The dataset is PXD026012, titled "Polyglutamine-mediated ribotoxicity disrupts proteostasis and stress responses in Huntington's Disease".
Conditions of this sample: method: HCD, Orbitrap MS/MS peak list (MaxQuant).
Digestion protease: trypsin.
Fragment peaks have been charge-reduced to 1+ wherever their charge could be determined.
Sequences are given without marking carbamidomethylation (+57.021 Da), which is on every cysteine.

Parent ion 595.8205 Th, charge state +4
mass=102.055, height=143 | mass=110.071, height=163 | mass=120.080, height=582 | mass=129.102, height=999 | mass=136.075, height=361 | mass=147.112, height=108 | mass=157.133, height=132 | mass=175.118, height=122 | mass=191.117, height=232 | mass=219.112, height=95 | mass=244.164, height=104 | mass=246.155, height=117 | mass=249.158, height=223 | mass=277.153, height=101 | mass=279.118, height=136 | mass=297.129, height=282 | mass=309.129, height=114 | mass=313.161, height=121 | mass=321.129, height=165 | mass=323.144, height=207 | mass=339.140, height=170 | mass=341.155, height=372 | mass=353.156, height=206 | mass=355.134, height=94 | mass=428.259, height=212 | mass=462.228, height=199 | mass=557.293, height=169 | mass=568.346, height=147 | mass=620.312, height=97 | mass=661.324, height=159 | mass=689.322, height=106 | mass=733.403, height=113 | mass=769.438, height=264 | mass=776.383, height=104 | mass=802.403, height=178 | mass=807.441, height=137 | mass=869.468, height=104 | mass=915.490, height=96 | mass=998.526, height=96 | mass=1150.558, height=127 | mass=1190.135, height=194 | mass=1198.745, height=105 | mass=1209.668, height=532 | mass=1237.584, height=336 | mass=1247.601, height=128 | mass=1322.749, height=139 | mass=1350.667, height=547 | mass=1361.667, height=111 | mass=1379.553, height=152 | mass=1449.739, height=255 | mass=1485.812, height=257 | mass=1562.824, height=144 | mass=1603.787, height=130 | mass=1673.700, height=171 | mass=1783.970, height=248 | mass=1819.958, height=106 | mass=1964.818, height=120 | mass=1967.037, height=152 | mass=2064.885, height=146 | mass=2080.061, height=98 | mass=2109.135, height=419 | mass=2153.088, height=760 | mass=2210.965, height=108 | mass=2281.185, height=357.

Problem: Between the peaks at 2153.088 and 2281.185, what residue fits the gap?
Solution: Gap: 128.097 | Match: lysine (K) | Residue mass: 128.095

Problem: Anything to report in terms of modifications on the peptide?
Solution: No, nothing to report.

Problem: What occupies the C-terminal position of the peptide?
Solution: Arginine, written R.

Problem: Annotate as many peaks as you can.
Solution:
ion	m/z
y1 +R	175.12
y4 +PGV	428.26
y7 +LHE	807.44
y10 +NND	1150.56
y11 +S	1237.58
y12 +L	1350.67
y13 +V	1449.74
y14 +L	1562.82
y16 +KE	1819.96
y17 +F	1967.04
y19 +AD	2153.09
y20 +K	2281.19
immonium E	102.06
immonium H	110.07
immonium F	120.08

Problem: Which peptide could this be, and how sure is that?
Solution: VKADFKELVLSNNDLHEPGVR
How sure: 0.99
Other candidates: -

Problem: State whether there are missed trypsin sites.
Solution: Count: 2. Location: after K2 and K6.

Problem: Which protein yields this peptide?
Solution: Ribonuclease inhibitor (Rnh1, Q91VI7, Mus musculus), residues 163 to 183.

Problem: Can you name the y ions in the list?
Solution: y1, y4, y7, y10, y11, y12, y13, y14, y16, y17, y19 and y20.

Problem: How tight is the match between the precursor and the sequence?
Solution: m/z calculated: 595.8209. Resulting error: -0.7 ppm.